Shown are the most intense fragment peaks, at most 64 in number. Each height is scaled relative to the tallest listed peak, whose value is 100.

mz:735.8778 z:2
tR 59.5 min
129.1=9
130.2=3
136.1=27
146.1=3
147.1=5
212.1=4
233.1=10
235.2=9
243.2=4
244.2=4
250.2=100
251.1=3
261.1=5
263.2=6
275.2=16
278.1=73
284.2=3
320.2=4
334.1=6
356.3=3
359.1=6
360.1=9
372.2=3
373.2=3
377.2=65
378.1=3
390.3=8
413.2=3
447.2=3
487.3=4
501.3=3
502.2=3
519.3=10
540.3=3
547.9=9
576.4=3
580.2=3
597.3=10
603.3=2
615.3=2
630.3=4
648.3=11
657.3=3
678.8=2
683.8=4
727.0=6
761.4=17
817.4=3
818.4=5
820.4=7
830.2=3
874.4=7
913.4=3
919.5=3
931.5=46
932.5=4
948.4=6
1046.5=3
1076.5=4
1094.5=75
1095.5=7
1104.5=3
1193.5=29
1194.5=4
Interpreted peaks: y1 +K 147.1 | y2 +K 275.2 | y3 +D 390.3 | y4 +E 519.3 | y5 +E 648.3 | y6 +L 761.4 | y7 +L 874.4 | y8 +G 931.5 | y9 +Y 1094.5 | y9^2 547.9 | y10 +V 1193.5 | y11^2 +Y 678.8 | b2 +NY 278.1 | b3 +V 377.2 | b4 +Y 540.3 | y1-18 129.1 | y3-17 373.2 | y4-18 501.3 | y5-18 630.3 | y8-18 913.4 | y9-18 1076.5 | b2-17 261.1 | b3-18 359.1 | b3-17 360.1 | b5-17 580.2 | a2 250.2 | b5 or y10^2 597.3 | precursor-18^2 727.0 | imm. Y 136.1 | b3 13C 378.1 | y8 13C 932.5 | y9 13C 1095.5 | y10 13C 1194.5
First choice: NYVYGLLEEDKK (confidence 0.99)
PTMs: none
Elemental formula: C67H103N15O22
Explained intensity: 83%
Cleavages seen: 11 of 11
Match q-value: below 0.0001
Species: Salmonella phage

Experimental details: The material is from Salmonella phage SPN3US. Recorded for this sample: material: cells; medium: M9CA medium with glucose. Proteolysis was carried out with trypsin. Spectrometer: Orbitrap Fusion Lumos. Fragment m/z values are accurate only to about 0.5.